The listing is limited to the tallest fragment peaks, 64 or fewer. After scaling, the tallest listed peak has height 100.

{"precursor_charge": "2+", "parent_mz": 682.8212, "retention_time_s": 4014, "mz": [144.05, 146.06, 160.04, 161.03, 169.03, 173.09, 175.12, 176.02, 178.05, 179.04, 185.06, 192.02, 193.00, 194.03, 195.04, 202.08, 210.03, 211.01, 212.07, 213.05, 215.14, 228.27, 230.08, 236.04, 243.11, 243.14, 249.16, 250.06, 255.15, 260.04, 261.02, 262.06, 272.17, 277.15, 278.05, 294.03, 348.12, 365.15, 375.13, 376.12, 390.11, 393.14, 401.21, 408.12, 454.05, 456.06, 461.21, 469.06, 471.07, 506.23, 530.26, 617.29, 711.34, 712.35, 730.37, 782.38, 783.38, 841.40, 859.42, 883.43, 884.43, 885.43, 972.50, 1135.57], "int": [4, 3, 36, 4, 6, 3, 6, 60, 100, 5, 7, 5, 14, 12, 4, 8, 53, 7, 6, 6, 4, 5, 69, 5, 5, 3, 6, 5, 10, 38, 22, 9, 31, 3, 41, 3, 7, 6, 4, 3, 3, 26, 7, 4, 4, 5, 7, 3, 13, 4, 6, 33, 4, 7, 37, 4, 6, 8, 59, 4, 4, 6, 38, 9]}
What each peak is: 175.12 [y1] | 272.17 [y2] | 401.21 [y3] | 530.26 [y4] | 617.29 [y5] | 730.37 [y6] | 859.42 [y7] | 972.50 [y8] | 1135.57 [y9] | 230.08 [b2] | 393.14 [b3] | 506.23 [b4] | 255.15 [y2-NH3] | 841.40 [y7-H2O] | 212.07 [b2-H2O] | 213.05 [b2-NH3] | 375.13 [b3-H2O] | 376.12 [b3-NH3] | 202.08 [a2] | 365.15 [a3] | 215.14 [internal-LE-CO] | 243.14 [internal-LE] | 249.16 [internal-YL-CO] | 277.15 [internal-YL]
Likeliest peptide: DNYLEISEEPR
Estimated probability: 99%
Modifications: none | Explained intensity: 42% | Bond coverage: 9 of 10 | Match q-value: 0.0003

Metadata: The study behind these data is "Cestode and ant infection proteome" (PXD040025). Source organism: Temnothorax nylanderi. The proteins underwent trypsin digestion. Mass spectrometer: Q Exactive HF. Fragmentation method: HCD.